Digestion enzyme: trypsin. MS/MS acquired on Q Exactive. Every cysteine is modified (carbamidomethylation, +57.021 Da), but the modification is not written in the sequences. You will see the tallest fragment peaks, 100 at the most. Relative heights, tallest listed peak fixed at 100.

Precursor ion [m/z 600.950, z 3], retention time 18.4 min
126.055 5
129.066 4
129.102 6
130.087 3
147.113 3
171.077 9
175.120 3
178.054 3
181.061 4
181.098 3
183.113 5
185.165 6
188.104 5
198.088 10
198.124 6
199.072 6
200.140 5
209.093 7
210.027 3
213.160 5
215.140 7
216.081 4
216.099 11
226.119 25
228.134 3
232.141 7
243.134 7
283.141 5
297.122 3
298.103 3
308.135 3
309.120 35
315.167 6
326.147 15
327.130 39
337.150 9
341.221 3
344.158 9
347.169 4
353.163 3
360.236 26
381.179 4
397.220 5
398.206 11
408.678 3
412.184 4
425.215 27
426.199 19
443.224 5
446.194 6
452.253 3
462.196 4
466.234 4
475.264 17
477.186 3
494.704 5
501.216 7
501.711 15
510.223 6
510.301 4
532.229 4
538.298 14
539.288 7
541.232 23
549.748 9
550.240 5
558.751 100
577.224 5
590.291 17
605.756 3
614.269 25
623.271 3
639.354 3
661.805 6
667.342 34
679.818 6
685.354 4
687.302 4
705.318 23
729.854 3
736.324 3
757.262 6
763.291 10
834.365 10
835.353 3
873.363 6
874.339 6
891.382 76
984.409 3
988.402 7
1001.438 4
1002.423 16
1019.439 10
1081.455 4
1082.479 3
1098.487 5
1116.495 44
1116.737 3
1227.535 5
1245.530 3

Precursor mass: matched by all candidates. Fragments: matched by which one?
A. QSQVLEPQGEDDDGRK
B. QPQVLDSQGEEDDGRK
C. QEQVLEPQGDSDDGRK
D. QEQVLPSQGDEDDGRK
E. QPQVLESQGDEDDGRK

A, namely QSQVLEPQGEDDDGRK.

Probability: 0.99
Identified fragments:
| m/z | ion |
|---|---|
| 129.102 | y1-H2O+ |
| 130.087 | y1-NH3+ |
| 147.113 | y1+ |
| 185.165 | internal VL-CO |
| 188.104 | a2+ |
| 198.088 | b2-H2O+ |
| 198.124 | internal PQ-CO |
| 199.072 | b2-NH3+ |
| 200.140 | internal QV-CO |
| 213.160 | internal VL |
| 215.140 | internal LE-CO |
| 216.099 | b2+ |
| 226.119 | internal PQ |
| 228.134 | internal QV |
| 243.134 | internal LE |
| 283.141 | internal PQG |
| 315.167 | internal SQV |
| 326.147 | b3-H2O+ |
| 327.130 | b3-NH3+ |
| 341.221 | internal QVL |
| 344.158 | b3+ |
| 353.163 | y6++ |
| 360.236 | y3+ |
| 408.678 | y7-H2O++ |
| 412.184 | internal EPQG |
| 425.215 | b4-H2O+ |
| 426.199 | b4-NH3+ |
| 443.224 | b4+ |
| 446.194 | y8++ |
| 475.264 | y4+ |
| 501.216 | y9-H2O++ |
| 501.711 | y9-NH3++ |
| 510.223 | y9++ |
| 538.298 | b5-H2O+ |
| 539.288 | b5-NH3+ |
| 549.748 | y10-H2O++ |
| 550.240 | y10-NH3++ |
| 558.751 | y10++ |
| 590.291 | y5+ |
| 614.269 | y11-H2O++ |
| 623.271 | y11++ |
| 667.342 | b6-H2O+ |
| 679.818 | y12++ |
| 685.354 | b6+ |
| 687.302 | y6-H2O+ |
| 705.318 | y6+ |
| 834.365 | y7+ |
| 891.382 | y8+ |
| 1001.438 | y9-H2O+ |
| 1002.423 | y9-NH3+ |
| 1019.439 | y9+ |
| 1098.487 | y10-H2O+ |
| 1116.495 | y10+ |
| 1227.535 | y11-H2O+ |
| 1245.530 | y11+ |